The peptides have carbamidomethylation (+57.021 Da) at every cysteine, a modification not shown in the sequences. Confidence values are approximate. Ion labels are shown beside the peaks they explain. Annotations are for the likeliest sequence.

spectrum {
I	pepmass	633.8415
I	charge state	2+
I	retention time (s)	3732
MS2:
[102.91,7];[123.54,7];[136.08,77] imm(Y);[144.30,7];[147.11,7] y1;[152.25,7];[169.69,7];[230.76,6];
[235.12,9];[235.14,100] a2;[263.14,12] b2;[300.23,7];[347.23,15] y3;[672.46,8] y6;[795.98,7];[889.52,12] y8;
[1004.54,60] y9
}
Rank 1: YVDGCLLVSIK (confident, 99%)
Molecular formula: C57H95N13O17S
Calculated mass: 1265.6690 Da
Precursor mass error: -0.4 ppm
Backbone bonds with an ion: 5 of 10
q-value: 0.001
Neutral mass: 1265.668 Da
Order not shown by the fragments: Y1-V2, G4-C5, L6-V8, S9-I10

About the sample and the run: Species listed for the study: Pseudomonas aeruginosa and Achromobacter xylosoxidans. Protein cleavage by trypsin. Mass spectrometer: Q Exactive HF.